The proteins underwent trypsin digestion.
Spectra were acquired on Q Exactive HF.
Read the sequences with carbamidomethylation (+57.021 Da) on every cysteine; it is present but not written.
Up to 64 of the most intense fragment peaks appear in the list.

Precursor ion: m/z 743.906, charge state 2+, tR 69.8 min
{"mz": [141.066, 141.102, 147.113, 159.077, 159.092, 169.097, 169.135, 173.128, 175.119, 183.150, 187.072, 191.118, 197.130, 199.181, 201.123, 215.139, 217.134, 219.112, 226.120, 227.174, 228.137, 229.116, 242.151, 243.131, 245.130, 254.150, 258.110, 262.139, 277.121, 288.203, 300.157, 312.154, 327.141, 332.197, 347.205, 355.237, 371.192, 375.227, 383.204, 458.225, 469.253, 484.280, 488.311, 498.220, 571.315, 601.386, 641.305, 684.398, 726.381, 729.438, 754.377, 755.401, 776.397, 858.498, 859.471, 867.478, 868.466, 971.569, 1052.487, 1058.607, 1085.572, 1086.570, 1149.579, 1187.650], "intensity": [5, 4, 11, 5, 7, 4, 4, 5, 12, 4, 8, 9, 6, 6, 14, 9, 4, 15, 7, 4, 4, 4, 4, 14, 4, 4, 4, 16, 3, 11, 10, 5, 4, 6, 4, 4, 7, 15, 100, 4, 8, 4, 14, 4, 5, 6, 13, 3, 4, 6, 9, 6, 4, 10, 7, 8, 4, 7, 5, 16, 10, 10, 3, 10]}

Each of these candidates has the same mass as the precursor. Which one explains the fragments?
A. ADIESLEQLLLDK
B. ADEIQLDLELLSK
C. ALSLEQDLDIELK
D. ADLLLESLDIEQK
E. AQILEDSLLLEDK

A = ADIESLEQLLLDK.

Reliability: 99%
Identified fragments: 147.113 -> y1, 159.077 -> a2, 187.072 -> b2, 262.139 -> y2, 300.157 -> b3, 371.192 -> internal-LEQ, 375.227 -> y3, 458.225 -> internal-SLEQ, 484.280 -> internal-LEQL, 488.311 -> y4, 498.220 -> b5-H2O, 601.386 -> y5, 729.438 -> y6, 858.498 -> y7, 971.569 -> y8, 1058.607 -> y9, 1187.650 -> y10